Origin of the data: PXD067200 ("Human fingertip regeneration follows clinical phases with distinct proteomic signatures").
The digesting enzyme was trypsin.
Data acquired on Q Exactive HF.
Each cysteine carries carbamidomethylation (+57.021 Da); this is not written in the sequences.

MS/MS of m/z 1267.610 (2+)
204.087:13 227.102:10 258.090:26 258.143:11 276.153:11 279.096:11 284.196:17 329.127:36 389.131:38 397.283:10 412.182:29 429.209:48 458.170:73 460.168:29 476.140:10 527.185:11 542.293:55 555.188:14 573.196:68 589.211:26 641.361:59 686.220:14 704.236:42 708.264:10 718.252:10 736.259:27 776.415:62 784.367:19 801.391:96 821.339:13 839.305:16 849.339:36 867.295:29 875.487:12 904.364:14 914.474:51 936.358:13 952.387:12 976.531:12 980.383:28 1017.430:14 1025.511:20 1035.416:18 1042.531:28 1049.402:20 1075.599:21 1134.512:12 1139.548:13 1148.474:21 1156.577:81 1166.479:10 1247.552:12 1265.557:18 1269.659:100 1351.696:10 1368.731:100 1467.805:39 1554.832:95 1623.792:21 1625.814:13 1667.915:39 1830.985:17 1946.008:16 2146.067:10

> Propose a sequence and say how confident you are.
#1 MPCAEDYLSVVLNQLCVLH[+15.9949]EK 90%

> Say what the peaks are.
276.15 y2 | 429.21 y3 | 542.29 y4 | 641.36 y5 | 801.39 y6 | 914.47 y7 | 1042.53 y8 | 1156.58 y9 | 1269.66 y10 | 1368.73 y11 | 1467.81 y12 | 1554.83 y13 | 1667.92 y14 | 1830.99 y15 | 1946.01 y16 | 2146.07 y18 | 389.13 b3 | 460.17 b4 | 589.21 b5 | 704.24 b6 | 867.30 b7 | 980.38 b8 | 1166.48 b10 | 1265.56 b11 | 258.14 y2-H2O | 412.18 y3-NH3 | 784.37 y6-NH3 | 1025.51 y8-NH3 | 1139.55 y9-NH3 | 1351.70 y11-NH3 | 686.22 b6-H2O | 1049.40 b9-H2O | 1148.47 b10-H2O | 1247.55 b11-H2O | 839.31 a7 | 952.39 a8 | 258.09 internal PC | 279.10 internal DY | 329.13 internal PCA | 458.17 internal PCAE | 573.20 internal PCAED | 736.26 internal PCAEDY

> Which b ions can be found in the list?
b3, b4, b5, b6, b7, b8, b10 and b11.

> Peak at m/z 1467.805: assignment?
The peak at m/z 1467.805 is assigned to y12, which represents the last 12 residues (VVLNQLCVLHEK), charge 1+.

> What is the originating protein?
Albumin (ALB, P02768), residues 470 to 490.

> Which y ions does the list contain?
y2, y3, y4, y5, y6, y7, y8, y9, y10, y11, y12, y13, y14, y15, y16 and y18.